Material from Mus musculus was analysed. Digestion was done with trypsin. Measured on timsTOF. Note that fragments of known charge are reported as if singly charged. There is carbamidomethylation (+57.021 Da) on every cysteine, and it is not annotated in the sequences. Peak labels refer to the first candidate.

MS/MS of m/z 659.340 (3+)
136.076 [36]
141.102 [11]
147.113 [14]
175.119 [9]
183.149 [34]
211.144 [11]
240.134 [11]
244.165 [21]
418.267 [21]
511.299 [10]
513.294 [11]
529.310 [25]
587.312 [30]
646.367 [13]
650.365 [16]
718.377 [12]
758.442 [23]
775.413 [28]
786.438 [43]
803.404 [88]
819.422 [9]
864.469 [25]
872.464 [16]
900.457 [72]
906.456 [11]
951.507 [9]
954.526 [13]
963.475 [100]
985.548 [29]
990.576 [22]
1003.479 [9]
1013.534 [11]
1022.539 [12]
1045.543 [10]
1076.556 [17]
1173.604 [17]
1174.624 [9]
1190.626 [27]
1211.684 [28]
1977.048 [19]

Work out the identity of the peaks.
immonium Y = 136.076; y1 = 147.113; internal PI-CO = 183.149; internal PI = 211.144; b4 = 511.299; y11^2+ = 587.312; y6 = 718.377; a6 = 775.413; b6 = 803.404; y7 = 819.422; a7 = 872.464; b7 = 900.457; y8 = 906.456; y9 = 963.475; a8 = 985.548; b8 = 1013.534; y10 = 1076.556; y11 = 1173.604

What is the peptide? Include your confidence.
RKPEYEPIGSTDEAQKK, 99%